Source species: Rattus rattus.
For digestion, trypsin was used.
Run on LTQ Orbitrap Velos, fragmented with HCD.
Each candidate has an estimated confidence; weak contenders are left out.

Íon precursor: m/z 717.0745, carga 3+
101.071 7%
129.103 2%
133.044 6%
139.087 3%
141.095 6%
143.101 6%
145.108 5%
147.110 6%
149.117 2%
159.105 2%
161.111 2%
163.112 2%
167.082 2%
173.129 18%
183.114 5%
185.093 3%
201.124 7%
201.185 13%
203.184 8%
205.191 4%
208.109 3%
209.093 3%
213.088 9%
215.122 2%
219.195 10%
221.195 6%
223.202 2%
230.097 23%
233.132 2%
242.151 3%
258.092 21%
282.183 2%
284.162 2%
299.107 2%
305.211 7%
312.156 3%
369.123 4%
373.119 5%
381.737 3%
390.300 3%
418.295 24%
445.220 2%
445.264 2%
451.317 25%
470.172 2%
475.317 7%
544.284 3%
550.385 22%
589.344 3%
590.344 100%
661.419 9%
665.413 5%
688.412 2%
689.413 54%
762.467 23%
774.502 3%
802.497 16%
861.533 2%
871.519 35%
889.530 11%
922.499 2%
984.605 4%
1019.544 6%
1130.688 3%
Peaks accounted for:
* 451.317 = y1
* 550.385 = y2
* 665.413 = y3
* 762.467 = y4
* 381.737 = y4^2+
* 922.499 = y5
* 1019.544 = y6
* 418.295 = b1
* 475.317 = b2
* 590.344 = b3
* 689.413 = b4
* 802.497 = b5
* 889.530 = b6
* 871.519 = b6-18
* 984.605 = b7-18
* 390.300 = a1
* 661.419 = a4
* 774.502 = a5
* 861.533 = a6
* 173.129 = IS-28 internal
* 183.114 = IS-18 internal
* 185.093 = PD-28 internal
* 201.124 = IS internal
* 213.088 = PD internal
* 230.097 = PC[Carbamidomethyl]-28 internal
* 242.151 = IQ internal
* 258.092 = PC[Carbamidomethyl] internal
* 312.156 = PDV internal
* 373.119 = C[Carbamidomethyl]PD internal
* 470.172 = PC[Carbamidomethyl]PD internal
* 101.071 = imm. Q
* 133.044 = imm. C(cam)
* 305.211 = cleaved tag
Putative IDs:
1. [iTRAQ8plex]-LGDVISIQPC[Carbamidomethyl]PDVK[iTRAQ8plex] (confidence 99%)
Chemical formula: C81[13C]14H161N23[15N]2O28S | Monoisotopic mass: 2148.2074 Da | Mass error: -2.7 ppm | Bond coverage: 12 of 13 | Observed mass: 2148.202 Da